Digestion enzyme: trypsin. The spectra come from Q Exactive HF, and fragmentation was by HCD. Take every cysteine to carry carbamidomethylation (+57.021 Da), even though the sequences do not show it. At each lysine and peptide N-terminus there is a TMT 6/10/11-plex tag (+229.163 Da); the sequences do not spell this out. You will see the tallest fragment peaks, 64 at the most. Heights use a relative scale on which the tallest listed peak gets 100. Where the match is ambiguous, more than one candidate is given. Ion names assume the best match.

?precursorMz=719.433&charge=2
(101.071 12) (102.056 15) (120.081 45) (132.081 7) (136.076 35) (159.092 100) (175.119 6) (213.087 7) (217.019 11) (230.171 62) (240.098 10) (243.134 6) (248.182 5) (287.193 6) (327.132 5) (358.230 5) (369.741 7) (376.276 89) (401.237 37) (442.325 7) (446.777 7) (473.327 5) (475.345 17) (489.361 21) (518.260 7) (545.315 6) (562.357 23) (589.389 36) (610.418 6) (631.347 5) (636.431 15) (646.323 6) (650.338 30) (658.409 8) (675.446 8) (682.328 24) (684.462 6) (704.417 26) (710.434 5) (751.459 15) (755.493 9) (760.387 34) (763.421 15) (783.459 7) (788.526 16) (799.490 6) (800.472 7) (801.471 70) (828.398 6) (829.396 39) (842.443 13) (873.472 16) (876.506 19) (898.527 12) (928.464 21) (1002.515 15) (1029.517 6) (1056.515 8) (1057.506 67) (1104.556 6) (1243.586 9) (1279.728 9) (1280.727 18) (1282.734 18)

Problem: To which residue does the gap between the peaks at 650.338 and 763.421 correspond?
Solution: The separation is 113.083, consistent with leucine or isoleucine (L/I) at residue mass 113.084.

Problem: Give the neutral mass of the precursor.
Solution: Using (m/z − 1.00728) × 2, the mass is 1436.851 Da.

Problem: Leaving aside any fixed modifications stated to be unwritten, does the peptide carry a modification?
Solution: Modifications to report: none.

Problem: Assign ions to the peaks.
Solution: {"y1 +K": 376.276, "y2 +W": 562.357, "y3 +I": 675.446, "y4 +L": 788.526, "b1 +G": 287.193, "b4 +FTD": 650.338, "b5 +L": 763.421, "b6 +I": 876.506, "y3-NH3": 658.409, "imm F": 120.081, "imm W": 159.092, "whole tag": 230.171}

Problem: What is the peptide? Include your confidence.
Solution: GFTDLIWK, probability 99%

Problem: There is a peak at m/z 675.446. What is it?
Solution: The annotation at m/z 675.446 is y3, which stands for the last 3 residues (IWK), charge 1+.

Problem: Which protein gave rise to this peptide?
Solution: ARFGEF family member 3 (Arfgef3, A0A8I5ZMK5), residues 251 to 258 (other genes whose proteins hold it: 1).

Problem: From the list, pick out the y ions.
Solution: y1, y2, y3 and y4.

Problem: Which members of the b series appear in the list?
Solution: b1, b4, b5 and b6.